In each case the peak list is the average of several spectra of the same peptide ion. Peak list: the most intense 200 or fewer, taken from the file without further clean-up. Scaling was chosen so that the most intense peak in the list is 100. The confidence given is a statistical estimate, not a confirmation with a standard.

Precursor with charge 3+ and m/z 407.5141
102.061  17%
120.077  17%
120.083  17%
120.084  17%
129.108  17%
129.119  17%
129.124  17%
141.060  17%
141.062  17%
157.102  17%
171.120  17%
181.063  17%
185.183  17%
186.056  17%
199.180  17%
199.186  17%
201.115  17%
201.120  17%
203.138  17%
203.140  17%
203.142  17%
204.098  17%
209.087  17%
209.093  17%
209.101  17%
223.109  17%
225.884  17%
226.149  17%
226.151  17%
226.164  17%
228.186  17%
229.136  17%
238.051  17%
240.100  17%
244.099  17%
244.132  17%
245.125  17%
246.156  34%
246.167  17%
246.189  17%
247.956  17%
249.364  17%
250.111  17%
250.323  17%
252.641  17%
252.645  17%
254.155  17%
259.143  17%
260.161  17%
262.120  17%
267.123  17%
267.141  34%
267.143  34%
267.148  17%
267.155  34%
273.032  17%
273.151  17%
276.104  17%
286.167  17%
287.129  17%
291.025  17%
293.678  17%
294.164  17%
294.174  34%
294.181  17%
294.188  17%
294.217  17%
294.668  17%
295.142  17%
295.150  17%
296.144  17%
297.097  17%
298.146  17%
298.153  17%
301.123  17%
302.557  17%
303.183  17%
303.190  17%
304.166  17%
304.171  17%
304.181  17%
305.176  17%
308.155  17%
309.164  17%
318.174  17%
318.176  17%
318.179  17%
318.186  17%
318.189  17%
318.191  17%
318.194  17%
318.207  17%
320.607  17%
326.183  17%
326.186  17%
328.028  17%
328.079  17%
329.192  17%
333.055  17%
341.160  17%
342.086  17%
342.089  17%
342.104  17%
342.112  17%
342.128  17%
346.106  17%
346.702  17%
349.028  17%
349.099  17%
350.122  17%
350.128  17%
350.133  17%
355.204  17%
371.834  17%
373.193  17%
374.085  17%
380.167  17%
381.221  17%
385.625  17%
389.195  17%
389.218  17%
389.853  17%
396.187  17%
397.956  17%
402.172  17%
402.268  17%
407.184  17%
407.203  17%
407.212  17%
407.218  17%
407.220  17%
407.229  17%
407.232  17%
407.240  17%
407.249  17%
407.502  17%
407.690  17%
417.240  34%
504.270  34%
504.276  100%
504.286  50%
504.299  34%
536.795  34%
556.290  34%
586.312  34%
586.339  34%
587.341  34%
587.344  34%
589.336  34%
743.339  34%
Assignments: 304.166 [y_2], 417.240 [y_3], 504.276 [y_4], 252.641 [y_4^2+], 287.129 [y_2-NH3], 244.132 [y_4-NH3^2+], 308.155 [y_5-H2O^2+], 342.089 [b_3-H2O]
Interpretation: EDDDLESLER
Match probability: 90%
Close rivals: none close
Mods: none | Chemical formula: C48H77N13O24 | Theoretical neutral mass: 1219.5204 Da | Intensity explained: 8% | Order not fixed by the main ion series: E1-E6, E9-R10

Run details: The specimen is from Zea mays. Dissociation method: CID.